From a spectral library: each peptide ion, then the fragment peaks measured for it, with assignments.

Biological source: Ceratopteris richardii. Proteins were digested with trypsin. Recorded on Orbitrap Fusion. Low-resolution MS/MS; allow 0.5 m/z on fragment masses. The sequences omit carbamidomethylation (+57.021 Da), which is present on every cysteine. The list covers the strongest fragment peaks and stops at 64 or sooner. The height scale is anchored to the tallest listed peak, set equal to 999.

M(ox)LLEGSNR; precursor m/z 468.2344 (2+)
168.98; I=18
228.07; I=71
233.11; I=125 <a2>
260.96; I=188 <b2>
262.00; I=20
297.80; I=19
303.15; I=34
311.01; I=24
337.87; I=22
338.93; I=49
356.08; I=22 <b3-H2O>
374.09; I=258 <b3>
375.17; I=63 <b3 13C>
376.45; I=29
394.46; I=33
400.11; I=29
403.89; I=28
412.19; I=32
418.10; I=23
429.99; I=20
432.38; I=32
433.12; I=206 <y4>
434.16; I=22 <y4 13C>
436.21; I=197
438.99; I=34
443.90; I=24
444.55; I=17
447.11; I=22
449.51; I=120
450.84; I=185
451.85; I=19
452.57; I=39
453.79; I=51
455.68; I=66
456.72; I=23
457.85; I=26
458.84; I=389 <precursor-H2O++>
459.72; I=999
461.60; I=249
462.60; I=24
497.06; I=22
502.99; I=77
504.11; I=18
549.13; I=26
557.09; I=19
562.09; I=332 <y5>
563.10; I=70 <y5 13C>
577.48; I=21
581.06; I=133
582.23; I=17
585.74; I=17
621.62; I=24
650.07; I=20
672.08; I=24
675.12; I=406 <y6>
676.18; I=113 <y6 13C>
706.31; I=18
707.13; I=24
709.18; I=242
710.05; I=22
736.21; I=18
788.26; I=56 <y7>
821.20; I=17
823.22; I=35
Chance of being right: 95%